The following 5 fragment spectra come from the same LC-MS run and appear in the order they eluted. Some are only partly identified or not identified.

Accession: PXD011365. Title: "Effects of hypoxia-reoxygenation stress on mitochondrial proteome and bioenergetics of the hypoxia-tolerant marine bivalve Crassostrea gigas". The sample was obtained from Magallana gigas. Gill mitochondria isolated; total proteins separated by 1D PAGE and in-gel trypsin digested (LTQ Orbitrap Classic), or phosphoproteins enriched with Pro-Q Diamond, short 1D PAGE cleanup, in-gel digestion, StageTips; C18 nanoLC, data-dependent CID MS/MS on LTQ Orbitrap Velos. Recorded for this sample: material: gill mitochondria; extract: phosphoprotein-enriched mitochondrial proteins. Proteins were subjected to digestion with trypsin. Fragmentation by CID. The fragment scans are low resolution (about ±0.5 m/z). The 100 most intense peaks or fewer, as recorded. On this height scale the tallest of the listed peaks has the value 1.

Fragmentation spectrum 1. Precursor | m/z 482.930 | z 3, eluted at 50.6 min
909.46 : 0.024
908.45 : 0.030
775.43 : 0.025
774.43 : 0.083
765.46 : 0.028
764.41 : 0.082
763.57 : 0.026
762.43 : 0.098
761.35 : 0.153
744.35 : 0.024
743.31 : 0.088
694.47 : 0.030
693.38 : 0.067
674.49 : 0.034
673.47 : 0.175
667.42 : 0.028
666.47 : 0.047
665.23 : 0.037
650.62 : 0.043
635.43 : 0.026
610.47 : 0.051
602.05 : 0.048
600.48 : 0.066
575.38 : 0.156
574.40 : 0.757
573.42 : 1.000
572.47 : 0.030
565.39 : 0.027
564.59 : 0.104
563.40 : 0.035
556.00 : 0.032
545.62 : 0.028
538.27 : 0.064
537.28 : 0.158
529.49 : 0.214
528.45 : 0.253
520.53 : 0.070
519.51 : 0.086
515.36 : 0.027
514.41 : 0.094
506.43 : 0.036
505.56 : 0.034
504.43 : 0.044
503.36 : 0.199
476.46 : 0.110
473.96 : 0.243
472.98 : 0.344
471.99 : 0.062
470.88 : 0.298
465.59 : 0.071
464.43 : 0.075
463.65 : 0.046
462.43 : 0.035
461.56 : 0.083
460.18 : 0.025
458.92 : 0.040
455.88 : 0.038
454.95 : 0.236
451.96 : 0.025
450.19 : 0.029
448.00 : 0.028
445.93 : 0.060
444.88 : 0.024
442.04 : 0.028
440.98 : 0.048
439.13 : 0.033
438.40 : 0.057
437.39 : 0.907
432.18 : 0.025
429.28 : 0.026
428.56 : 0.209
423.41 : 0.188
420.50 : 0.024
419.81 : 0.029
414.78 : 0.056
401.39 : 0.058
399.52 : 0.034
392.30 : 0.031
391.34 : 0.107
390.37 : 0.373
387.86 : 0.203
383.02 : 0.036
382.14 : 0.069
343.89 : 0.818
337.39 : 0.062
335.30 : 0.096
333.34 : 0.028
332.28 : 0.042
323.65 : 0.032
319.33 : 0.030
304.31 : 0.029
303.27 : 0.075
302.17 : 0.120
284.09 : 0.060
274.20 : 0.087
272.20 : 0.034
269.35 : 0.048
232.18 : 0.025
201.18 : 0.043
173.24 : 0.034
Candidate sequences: unassigned

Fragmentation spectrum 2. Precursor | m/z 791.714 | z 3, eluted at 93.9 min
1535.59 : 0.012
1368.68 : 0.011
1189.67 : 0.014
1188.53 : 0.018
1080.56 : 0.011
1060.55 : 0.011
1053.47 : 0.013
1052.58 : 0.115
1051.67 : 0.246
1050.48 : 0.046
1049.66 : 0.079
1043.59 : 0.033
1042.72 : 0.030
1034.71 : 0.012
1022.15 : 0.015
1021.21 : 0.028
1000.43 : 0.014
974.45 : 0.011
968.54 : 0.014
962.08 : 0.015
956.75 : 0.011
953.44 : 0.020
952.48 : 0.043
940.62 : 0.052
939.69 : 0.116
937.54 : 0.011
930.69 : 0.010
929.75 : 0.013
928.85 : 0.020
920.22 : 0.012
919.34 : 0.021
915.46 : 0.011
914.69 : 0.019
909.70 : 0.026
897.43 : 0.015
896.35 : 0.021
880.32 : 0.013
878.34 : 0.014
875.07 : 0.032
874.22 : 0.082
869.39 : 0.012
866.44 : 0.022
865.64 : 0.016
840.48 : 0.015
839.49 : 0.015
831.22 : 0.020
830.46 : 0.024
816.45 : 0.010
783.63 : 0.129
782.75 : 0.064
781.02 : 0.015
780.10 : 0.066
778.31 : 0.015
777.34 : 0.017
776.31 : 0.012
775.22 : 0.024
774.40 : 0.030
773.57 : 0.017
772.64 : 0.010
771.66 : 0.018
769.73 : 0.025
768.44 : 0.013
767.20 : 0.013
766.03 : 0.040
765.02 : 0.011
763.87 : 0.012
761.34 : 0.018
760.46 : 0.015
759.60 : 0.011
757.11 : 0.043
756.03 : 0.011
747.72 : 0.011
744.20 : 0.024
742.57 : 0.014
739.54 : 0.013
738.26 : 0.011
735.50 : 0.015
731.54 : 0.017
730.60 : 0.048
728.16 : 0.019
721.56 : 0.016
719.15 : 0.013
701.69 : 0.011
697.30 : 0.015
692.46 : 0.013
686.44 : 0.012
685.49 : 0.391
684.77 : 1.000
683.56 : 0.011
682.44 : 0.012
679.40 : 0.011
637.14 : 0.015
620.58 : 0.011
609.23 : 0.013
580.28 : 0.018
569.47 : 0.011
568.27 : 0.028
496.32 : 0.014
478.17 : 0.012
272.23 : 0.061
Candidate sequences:
  SGMGYMSTVGYTGIEPGIKD[Carbamidomethyl]PR [0.30]
  SGMGYMSTVGYTGIEPGIK[Carbamidomethyl]DPR [0.30]
  SGMGYMSTVGYTGIE[Carbamidomethyl]PGIKDPR [0.10]
  another sequence or form [0.30]
The fragments leave the site open.
Ion assignments, taking the likeliest candidate: 685.49 -> y5, 1051.67 -> b20 2+, 939.69 -> y17 2+, 874.22 -> y16 2+, 1049.66 -> y19 2+, 780.10 -> y14 2+, 272.23 -> y2, 730.60 -> y13 2+, 1042.72 -> b20-H2O 2+, 1021.21 -> y18 2+, 830.46 -> y15 2+, 896.35 -> b9-H2O, 686.44 -> y5 iso1

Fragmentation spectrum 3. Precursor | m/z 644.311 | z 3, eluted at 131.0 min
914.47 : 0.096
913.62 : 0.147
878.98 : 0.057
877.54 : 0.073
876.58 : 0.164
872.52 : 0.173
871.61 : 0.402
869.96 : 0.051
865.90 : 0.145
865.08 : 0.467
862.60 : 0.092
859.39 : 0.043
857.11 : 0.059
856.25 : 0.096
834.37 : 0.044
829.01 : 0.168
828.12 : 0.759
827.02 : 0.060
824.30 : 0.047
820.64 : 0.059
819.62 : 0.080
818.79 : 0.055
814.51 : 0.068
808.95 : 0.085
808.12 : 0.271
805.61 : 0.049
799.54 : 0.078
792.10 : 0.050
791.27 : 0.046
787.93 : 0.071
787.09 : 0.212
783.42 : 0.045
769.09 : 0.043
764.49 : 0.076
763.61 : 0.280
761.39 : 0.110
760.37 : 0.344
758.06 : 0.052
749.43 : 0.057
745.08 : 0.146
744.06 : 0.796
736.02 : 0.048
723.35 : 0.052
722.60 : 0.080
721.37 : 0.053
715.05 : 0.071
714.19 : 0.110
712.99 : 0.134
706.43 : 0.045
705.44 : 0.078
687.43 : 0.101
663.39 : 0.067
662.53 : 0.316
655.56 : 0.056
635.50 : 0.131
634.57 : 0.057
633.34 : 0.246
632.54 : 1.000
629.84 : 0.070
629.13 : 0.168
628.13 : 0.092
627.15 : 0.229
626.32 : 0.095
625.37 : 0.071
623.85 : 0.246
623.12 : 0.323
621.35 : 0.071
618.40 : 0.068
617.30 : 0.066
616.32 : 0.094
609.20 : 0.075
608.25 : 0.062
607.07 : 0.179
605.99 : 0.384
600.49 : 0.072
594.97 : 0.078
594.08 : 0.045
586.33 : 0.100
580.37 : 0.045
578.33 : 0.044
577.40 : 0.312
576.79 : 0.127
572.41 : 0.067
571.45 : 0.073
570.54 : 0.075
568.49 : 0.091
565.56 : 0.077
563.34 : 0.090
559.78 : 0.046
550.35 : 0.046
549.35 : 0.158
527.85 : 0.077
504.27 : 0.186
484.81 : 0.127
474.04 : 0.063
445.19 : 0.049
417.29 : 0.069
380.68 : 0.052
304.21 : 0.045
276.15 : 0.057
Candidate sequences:
  DSNQYLLESVQQSLER + a sodium ion in place of a proton (+21.982 Da) (site open) [0.90]
Ion assignments: 632.54 -> y5, 744.06 -> y12 2+, 865.08 -> y14 2+, 605.99 -> y10 2+, 760.37 -> y6, 662.53 -> y11 2+, 577.40 -> b10-H2O 2+, 808.12 -> y13 2+, 633.34 -> y5 iso1, 504.27 -> y4, 549.35 -> y9 2+, 761.39 -> y6 iso1, 586.33 -> b10 2+, 417.29 -> y3, 721.37 -> b6, 445.19 -> b4, 304.21 -> y2, 834.37 -> b7, 859.39 -> y7

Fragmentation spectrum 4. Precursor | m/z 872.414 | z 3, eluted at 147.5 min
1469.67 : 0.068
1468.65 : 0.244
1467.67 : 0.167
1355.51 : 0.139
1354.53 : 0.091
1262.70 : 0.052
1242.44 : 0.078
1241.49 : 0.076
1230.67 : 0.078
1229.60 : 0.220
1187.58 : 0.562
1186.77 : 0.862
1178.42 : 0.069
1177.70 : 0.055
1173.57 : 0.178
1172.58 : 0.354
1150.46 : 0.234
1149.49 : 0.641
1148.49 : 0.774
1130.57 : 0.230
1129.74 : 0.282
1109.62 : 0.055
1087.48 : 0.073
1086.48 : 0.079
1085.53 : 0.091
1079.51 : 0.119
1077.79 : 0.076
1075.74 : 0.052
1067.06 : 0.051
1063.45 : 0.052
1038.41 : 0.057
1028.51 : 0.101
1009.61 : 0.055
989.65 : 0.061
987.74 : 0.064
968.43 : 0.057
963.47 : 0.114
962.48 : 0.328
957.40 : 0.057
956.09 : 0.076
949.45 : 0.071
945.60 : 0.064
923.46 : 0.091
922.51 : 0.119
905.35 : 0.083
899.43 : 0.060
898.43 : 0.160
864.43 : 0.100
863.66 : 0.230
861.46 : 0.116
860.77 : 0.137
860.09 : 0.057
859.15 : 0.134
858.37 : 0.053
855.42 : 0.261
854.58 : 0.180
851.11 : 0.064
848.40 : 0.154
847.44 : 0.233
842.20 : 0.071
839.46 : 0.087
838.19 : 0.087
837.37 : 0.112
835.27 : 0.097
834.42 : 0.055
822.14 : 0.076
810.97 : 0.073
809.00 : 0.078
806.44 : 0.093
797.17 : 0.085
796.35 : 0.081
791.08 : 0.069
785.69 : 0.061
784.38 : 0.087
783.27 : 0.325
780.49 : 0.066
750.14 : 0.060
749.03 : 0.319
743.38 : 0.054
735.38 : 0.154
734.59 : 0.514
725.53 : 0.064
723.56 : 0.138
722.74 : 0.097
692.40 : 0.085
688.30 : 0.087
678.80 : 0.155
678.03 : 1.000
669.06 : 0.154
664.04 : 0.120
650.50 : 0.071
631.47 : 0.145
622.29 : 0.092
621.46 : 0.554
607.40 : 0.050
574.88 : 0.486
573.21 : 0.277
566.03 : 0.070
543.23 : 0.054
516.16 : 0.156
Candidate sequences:
  [Carbamidomethyl]-WFDKDTVYEILPESFQDSNPK [0.45]
  WFDKDTVYE[Carbamidomethyl]ILPESFQDSNPK [0.05]
  another sequence or form [0.50]
The fragments leave the site open.
Ion assignments, taking the likeliest candidate: 678.03 -> b10 2+, 1186.77 -> y20 2+ or b19 2+, 1148.49 -> y10, 1149.49 -> y10 iso1, 621.46 -> b9 2+, 734.59 -> b11 2+, 574.88 -> y10 2+, 783.27 -> b12 2+, 1129.74 -> b18 2+, 847.44 -> b13 2+, 1467.67 -> b11, 631.47 -> y11 2+, 922.51 -> y8, 1028.51 -> b16 2+, 835.27 -> y7, 1354.53 -> b10, 688.30 -> y6, 905.35 -> y8-NH3, 1241.49 -> b9, 949.45 -> b7, 543.23 -> y5-NH3

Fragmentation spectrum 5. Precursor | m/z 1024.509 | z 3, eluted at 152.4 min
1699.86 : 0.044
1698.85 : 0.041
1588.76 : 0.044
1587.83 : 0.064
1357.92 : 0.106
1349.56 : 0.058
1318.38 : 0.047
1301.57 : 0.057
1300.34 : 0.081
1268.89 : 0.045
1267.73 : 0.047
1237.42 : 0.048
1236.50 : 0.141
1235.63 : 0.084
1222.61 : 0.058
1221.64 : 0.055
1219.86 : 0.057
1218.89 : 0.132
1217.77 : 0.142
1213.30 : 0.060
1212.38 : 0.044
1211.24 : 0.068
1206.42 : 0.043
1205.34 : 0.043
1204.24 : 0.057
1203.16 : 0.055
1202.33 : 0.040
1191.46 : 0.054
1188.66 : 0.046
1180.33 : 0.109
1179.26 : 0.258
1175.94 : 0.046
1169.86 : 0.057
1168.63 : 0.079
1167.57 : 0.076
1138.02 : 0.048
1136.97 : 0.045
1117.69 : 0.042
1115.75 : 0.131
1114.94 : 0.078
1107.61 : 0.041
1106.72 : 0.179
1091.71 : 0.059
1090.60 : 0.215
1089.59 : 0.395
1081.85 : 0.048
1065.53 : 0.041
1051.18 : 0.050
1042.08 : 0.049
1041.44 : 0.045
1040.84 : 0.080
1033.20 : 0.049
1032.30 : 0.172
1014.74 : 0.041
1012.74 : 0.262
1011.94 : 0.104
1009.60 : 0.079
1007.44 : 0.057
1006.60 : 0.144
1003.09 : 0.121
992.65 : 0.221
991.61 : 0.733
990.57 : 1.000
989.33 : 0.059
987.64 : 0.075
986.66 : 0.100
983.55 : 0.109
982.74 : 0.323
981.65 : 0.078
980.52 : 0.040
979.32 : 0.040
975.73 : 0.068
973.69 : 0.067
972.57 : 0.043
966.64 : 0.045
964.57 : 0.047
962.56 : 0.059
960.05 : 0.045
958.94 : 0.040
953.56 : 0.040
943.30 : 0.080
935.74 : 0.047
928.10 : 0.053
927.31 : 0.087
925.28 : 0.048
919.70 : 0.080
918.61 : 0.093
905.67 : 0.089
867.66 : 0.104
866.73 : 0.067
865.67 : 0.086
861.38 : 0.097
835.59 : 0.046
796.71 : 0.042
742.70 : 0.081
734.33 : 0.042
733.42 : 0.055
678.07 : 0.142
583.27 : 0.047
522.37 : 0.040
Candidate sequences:
  ENLDELKQELEMDEHKVPIEELYAR at M+1 [0.98]
PTMs: none | Chemical formula: C133H212N34O47S | Bonds covered: 14 of 24 | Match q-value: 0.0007 | Residues whose order the peaks leave open: E1-N2, K7-Q8, L10-E11, M12-D13, P18-E21, L22-R25
Ion assignments: 990.57 -> y8, 1089.59 -> y9, 982.74 -> b16-H2O 2+, 1179.26 -> y19 2+, 1090.60 -> y9 iso1, 1032.30 -> b17-H2O 2+, 1217.77 -> y10, 678.07 -> y11 2+, 1218.89 -> y10 iso1, 1357.92 -> y22 2+, 986.66 -> y16 2+, 918.61 -> b15-H2O 2+, 905.67 -> y22 3+, 927.31 -> b15 2+, 865.67 -> y14 2+, 1235.63 -> y20 2+, 1300.34 -> y21 2+, 742.70 -> y12 2+, 943.30 -> y23 3+, 1040.84 -> b17 2+, 1587.83 -> b13, 1051.18 -> y17 2+, 583.27 -> b5-H2O, 1588.76 -> b13 iso1, 972.57 -> y8-H2O, 522.37 -> y4